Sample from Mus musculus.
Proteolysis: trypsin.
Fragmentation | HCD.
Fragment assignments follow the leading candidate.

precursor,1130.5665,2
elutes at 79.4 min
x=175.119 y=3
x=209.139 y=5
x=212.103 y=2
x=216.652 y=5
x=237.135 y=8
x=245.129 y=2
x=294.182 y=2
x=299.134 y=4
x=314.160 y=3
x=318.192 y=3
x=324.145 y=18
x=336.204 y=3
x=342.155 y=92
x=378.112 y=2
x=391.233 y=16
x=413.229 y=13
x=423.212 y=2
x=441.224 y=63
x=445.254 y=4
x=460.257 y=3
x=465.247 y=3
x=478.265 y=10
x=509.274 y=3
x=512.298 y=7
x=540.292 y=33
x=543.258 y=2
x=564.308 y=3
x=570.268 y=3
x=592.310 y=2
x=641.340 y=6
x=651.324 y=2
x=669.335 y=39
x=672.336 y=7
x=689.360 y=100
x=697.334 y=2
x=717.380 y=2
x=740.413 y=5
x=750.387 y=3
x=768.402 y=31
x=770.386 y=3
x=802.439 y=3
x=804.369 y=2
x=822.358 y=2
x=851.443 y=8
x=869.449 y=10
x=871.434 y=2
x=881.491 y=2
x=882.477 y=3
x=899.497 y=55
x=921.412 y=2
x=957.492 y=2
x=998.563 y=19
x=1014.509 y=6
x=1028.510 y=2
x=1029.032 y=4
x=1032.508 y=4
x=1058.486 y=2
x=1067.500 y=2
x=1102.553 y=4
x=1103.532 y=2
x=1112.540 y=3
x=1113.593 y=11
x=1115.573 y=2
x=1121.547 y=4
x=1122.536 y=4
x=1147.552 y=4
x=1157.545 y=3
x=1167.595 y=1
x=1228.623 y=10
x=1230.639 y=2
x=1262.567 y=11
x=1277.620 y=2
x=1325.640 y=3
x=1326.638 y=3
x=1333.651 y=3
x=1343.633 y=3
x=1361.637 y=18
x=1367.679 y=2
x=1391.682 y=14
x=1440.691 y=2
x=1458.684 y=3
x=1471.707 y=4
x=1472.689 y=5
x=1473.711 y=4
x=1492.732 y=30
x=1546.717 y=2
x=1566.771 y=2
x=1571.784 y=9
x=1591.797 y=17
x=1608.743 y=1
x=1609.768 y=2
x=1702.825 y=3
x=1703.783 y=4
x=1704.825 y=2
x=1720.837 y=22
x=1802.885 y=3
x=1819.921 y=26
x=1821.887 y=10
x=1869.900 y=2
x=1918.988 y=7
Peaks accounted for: 209.14 (internal HV-CO) | 212.10 (internal PN) | 237.14 (internal HV) | 245.13 (internal PF) | 294.18 (y2) | 299.13 (internal PNS) | 314.16 (a3) | 324.15 (b3-H2O) | 336.20 (internal HVV) | 342.16 (b3) | 391.23 (y3) | 413.23 (a4) | 423.21 (b4-H2O) | 441.22 (b4) | 460.26 (y4-H2O) | 465.25 (internal HVVE) | 478.27 (y4) | 509.27 (internal PIPNS) | 512.30 (a5) | 540.29 (b5) | 543.26 (internal PNSPF) | 592.31 (y5) | 641.34 (a6) | 651.32 (b6-H2O) | 669.34 (b6) | 672.34 (y6-NH3) | 689.36 (y6) | 740.41 (a7) | 750.39 (b7-H2O) | 768.40 (b7) | 802.44 (y7) | 851.44 (b8-H2O) | 869.45 (b8) | 881.49 (y8-H2O) | 882.48 (y8-NH3) | 899.50 (y8) | 998.56 (y9) | 1014.51 (b9-H2O) | 1032.51 (b9) | 1113.59 (y10) | 1147.55 (b10) | 1228.62 (y11) | 1262.57 (b11) | 1343.63 (b12-H2O) | 1361.64 (b12) | 1391.68 (y12) | 1440.69 (b13-H2O) | 1458.68 (b13) | 1492.73 (y13) | 1571.78 (b14) | 1591.80 (y14) | 1702.83 (y15-H2O) | 1720.84 (y15) | 1802.89 (y16-NH3) | 1819.92 (y16) | 1869.90 (b17) | 1918.99 (y17)
Putative IDs:
#1 GFHVVEVTYDDVPIPNSPFK - 0.99
Molecular formula: C106H154N24O31
Error: -1.2 ppm
Explained intensity: 87%
Bonds covered: 16 of 19
Protein match: Filamin-B (Flnb, Q80X90)
Location: 1300-1319
Protein's organism: Mus musculus